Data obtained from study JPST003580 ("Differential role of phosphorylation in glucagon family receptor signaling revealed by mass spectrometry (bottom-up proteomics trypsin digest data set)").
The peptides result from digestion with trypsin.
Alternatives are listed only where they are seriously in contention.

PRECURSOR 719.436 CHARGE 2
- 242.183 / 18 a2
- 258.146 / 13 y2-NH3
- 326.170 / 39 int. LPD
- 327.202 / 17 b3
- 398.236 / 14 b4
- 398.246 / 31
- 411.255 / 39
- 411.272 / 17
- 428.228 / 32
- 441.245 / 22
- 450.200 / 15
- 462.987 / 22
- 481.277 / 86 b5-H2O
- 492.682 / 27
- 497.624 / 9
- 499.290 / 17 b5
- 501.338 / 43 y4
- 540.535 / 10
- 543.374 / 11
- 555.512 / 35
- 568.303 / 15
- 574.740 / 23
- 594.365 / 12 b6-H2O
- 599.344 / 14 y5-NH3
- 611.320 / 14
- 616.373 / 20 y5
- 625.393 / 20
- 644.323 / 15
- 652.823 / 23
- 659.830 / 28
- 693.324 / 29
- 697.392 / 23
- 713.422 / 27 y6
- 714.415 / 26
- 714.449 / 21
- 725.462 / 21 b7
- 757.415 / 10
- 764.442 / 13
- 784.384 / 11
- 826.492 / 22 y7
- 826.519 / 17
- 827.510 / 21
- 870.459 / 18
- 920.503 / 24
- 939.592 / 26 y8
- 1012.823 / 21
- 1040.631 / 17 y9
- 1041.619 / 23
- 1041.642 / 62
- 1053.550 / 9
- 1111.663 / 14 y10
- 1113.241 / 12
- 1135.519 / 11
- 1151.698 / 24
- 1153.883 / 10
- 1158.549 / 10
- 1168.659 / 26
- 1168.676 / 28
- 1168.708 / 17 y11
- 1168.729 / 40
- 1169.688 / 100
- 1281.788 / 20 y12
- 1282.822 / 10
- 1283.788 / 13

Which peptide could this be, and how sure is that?
[+57.0215]-VLGATLLPDLIQK (confidence 90%)